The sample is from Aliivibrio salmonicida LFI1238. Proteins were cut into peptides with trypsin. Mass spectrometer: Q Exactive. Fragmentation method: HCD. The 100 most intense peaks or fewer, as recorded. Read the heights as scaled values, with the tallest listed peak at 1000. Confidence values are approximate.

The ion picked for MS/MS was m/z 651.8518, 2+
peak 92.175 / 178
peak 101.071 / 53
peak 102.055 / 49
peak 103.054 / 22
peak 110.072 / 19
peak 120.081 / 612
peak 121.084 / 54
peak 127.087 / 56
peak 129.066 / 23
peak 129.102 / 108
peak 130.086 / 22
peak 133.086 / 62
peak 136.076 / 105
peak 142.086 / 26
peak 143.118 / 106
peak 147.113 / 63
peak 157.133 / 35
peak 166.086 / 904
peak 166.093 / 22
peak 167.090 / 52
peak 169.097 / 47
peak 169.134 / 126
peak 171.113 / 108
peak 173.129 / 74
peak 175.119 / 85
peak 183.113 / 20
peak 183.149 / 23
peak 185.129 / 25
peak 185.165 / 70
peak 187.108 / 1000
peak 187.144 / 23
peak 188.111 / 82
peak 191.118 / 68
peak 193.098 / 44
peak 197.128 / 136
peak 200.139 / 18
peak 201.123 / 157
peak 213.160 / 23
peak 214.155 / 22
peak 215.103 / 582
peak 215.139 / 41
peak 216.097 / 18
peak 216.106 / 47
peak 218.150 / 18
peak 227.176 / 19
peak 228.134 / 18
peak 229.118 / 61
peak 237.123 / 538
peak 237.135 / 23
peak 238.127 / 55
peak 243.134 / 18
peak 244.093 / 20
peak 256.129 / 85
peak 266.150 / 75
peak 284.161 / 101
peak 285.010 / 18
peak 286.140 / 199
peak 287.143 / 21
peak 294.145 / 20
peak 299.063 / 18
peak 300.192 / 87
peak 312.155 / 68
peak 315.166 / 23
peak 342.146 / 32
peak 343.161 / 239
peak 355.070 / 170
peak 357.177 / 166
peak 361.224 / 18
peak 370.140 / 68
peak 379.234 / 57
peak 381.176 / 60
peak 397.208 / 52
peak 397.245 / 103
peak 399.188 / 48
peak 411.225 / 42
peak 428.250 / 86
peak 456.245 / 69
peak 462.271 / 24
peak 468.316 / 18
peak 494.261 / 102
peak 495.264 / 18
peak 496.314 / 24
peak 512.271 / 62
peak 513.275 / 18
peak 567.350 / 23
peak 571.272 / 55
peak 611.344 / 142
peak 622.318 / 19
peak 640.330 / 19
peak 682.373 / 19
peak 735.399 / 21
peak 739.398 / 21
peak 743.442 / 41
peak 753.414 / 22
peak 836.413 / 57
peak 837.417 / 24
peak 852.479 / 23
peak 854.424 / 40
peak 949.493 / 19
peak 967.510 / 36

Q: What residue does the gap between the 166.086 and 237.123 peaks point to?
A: The gap is 71.037, which matches alanine (A), residue mass 71.037.

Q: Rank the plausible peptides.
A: DVAGIDPVSLVAF
Estimated probability: 99%

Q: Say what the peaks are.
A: AG-CO internal (101.071), Imm-F (120.081), Imm-F isotope (121.084), AG internal (129.066), VA-CO internal (143.118), y1+ (166.086), y1+ isotope (167.090), PV-CO internal (169.134), VA internal (171.113), SL-CO internal (173.129), SL-H2O internal (183.113), LV-CO internal (185.165), a2+ (187.108), a2+ isotope (188.111), PV internal (197.128), SL internal (201.123), LV internal (213.160), b2+ (215.103), b2+ isotope (216.106), VAG internal (228.134), ID internal (229.118), y2+ (237.123), y2+ isotope (238.127), PVS-H2O internal (266.150), PVS internal (284.161), b3+ (286.140), b3+ isotope (287.143), VSL internal (300.192), DPV internal (312.155), a4+ (315.166), b4+ (343.161), AGID internal (357.177), PVSL internal (397.245), DPVS internal (399.188), a5+ (428.250), b5+ (456.245), PVSLV internal (496.314), PVSLVA internal (567.350), b6+ (571.272), b9-H2O+ (836.413), b9-H2O+ isotope (837.417), b9+ (854.424), b10-H2O+ (949.493), b10+ (967.510)